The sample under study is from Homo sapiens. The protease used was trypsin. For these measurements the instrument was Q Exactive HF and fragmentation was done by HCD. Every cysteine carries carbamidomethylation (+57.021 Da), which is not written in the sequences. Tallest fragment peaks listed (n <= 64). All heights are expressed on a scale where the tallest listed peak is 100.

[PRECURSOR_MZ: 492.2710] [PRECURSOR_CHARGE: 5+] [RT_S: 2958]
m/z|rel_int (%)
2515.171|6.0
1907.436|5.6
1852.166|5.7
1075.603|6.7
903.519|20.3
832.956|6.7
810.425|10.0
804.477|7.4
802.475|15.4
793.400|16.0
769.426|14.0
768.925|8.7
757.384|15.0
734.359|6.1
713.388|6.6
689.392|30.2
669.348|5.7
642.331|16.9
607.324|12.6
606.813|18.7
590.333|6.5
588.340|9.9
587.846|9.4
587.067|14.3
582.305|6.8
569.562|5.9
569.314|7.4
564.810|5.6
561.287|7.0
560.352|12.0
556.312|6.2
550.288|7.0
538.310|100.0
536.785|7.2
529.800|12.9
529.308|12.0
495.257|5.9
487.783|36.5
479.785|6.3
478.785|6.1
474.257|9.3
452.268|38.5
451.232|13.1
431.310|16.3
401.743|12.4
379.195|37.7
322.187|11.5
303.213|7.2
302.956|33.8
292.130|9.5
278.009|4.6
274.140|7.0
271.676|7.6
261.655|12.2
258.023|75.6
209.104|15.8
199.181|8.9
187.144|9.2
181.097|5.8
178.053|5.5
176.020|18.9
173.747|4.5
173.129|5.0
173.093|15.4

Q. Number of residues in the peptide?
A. The peptide is 21 residues long.

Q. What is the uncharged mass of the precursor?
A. Evaluating 5 × (m/z − 1.00728) gives 2456.319 Da.

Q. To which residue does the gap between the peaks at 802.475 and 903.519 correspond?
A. The spacing comes out at 101.044. That corresponds to threonine (T), residue mass 101.048.

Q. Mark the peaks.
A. internal-TA = 173.093; internal-AH = 209.104; y4-18^2 = 271.676; internal-TAT = 274.140; internal-YQ = 292.130; y2 = 303.213; b3 = 322.187; y6^2 = 401.743; y3 = 431.310; b4 = 451.232; y7^2 = 452.268; y8-18^2 = 478.785; y8^2 = 487.783; b13^3 = 495.257; y9-18^2 = 529.308; y9-17^2 = 529.800; y9^2 = 538.310; b5 = 550.288; y4 = 560.352; y10^2 = 587.846; b10^2 = 606.813; b6 = 607.324; b11^2 = 642.331; y5 = 689.392; y13^2 = 768.925; y13^2 iso1 = 769.426; b7 = 793.400; y6 = 802.475; y14^2 = 832.956; y7 = 903.519; y9 = 1075.603

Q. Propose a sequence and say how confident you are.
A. LAHEVGWKYQAVTATLEEKRK - near certain, 99%

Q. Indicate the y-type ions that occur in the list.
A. y2, y3, y4, y5, y6, y7, y8, y9, y10, y13 and y14.

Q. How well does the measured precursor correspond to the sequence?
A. Taking 492.2708 as the calculated m/z, the error equals +0.4 ppm.

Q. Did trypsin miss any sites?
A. 3, after K8, K19 and R20.

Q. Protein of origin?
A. Large ribosomal subunit protein uL13 (RPL13A, P40429), residues 141 to 161.